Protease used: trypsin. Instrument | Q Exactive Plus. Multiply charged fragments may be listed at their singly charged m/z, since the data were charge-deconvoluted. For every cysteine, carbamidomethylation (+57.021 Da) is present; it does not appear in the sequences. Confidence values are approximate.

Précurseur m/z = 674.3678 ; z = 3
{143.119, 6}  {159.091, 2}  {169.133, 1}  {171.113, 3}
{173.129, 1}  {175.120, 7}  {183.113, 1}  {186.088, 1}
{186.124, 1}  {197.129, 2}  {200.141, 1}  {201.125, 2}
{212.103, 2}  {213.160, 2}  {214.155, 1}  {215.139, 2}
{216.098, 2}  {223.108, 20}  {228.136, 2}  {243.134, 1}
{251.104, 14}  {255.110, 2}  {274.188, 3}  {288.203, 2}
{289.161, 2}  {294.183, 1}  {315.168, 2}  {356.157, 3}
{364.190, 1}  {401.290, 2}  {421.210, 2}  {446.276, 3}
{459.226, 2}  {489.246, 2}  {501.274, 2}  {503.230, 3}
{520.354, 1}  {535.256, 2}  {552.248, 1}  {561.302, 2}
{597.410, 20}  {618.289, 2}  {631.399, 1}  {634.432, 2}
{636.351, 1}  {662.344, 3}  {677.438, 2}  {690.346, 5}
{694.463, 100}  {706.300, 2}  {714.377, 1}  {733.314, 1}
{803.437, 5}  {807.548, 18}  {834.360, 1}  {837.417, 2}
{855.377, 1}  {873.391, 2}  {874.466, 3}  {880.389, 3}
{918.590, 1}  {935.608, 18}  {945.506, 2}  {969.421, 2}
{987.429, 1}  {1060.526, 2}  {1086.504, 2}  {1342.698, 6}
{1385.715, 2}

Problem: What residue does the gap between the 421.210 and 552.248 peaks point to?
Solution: Gap: 131.038 | Match: methionine (M) | Residue mass: 131.040

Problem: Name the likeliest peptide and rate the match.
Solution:
#1 SYIGMGYTNVQLPPVILR (prob. 0.99)

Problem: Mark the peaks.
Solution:
y6: 694.463
y5: 597.410
a2: 223.108
y8: 935.608
y7: 807.548
b2: 251.104
y1: 175.120
internal IG-CO: 143.119
internal IG: 171.113
internal PV: 197.129
y3: 401.290
b10: 1086.504
y6-NH3: 677.438
internal TN: 216.098
y2: 288.203
internal VQ: 228.136
internal VI: 213.160
internal TNV: 315.168
b4: 421.210
b9-H2O: 969.421
b8: 873.391
internal PV-CO: 169.133
b9: 987.429
b5: 552.248
b3: 364.190
internal PPV: 294.183
internal VQ-CO: 200.141
internal PPVIL: 520.354
b8-H2O: 855.377

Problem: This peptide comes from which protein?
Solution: Glycine dehydrogenase (decarboxylating) (gcvP, A0A2T4XXP2), residues 83 to 100.

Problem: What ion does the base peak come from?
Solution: The signal at m/z 694.463 is annotated y6: the last 6 residues (PPVILR), charge 1+.